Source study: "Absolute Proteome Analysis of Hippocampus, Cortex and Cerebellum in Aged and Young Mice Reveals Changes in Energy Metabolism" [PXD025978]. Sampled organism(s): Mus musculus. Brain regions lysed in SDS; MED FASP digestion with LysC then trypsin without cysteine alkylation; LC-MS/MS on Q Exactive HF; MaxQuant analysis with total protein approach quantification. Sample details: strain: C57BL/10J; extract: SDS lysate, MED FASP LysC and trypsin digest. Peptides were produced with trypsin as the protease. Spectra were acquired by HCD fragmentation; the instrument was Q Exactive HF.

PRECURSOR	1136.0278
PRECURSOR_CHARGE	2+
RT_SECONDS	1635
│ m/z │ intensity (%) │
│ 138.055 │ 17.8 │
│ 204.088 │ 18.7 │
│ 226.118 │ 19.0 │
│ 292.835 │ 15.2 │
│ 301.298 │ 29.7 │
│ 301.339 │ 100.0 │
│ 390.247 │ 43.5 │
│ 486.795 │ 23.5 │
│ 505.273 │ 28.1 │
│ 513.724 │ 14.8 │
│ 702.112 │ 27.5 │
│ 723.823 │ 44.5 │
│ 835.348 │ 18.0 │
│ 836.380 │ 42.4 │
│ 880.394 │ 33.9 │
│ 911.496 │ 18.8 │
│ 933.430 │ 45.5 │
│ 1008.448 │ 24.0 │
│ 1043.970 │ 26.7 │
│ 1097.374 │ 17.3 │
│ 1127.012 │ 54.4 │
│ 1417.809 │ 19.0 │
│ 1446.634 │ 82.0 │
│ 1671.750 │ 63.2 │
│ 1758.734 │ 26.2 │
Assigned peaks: 226.12 internal-PQ; 390.25 y3; 505.27 y4; 723.82 y14^2+; 836.38 y7; 933.43 y8; 1008.45 y20^2+; 1043.97 y21^2+; 1127.01 parent-H2O^2+; 1446.63 y14; 1671.75 y16
Assignment: LAAGAESPQPASGNSPSEDDRSK, 90%
Elemental formula: C91H147N29O39
Precursor error: -0.0 ppm
Share of listed intensity explained: 55%
Bonds covered: 8 of 22
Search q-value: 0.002
Species: Mus musculus
Observed mass: 2270.041 Da
Order taken from the database: L1-A2, G4-S7, P8-Q9, P10-S15, S17-D19, R21-K23